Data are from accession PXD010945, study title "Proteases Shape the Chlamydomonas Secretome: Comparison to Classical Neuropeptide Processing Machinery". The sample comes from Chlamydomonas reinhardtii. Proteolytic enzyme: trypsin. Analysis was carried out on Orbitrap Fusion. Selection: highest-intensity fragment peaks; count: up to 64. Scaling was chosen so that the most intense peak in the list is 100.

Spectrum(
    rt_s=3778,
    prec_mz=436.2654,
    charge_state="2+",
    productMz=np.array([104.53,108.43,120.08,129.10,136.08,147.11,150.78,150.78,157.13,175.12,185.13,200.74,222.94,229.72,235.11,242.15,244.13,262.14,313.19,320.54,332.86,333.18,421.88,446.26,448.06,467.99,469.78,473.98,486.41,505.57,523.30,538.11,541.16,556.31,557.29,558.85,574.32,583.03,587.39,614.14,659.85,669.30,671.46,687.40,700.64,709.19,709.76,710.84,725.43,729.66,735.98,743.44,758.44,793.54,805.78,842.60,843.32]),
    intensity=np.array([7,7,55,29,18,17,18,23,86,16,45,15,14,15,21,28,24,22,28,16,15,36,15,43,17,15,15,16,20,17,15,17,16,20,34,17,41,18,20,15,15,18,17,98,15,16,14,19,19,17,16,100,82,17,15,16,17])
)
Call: LALQLADK
Assignment confidence: confident
Mods: none; Monoisotopic mass: 870.5175 Da; Precursor mass error: -1.4 ppm; Measured neutral mass: 870.516 Da; Order taken from the database: none
Fragment matches: y1 (147.11), y2 (262.14), y3 (333.18), y4 (446.26), y5 (574.32), y6 (687.40), y7 (758.44), b2 (185.13), y1-H2O (129.10), y2-H2O (244.13), y5-H2O (556.31), y5-NH3 (557.29), a2 (157.13), ALQ internal (313.19)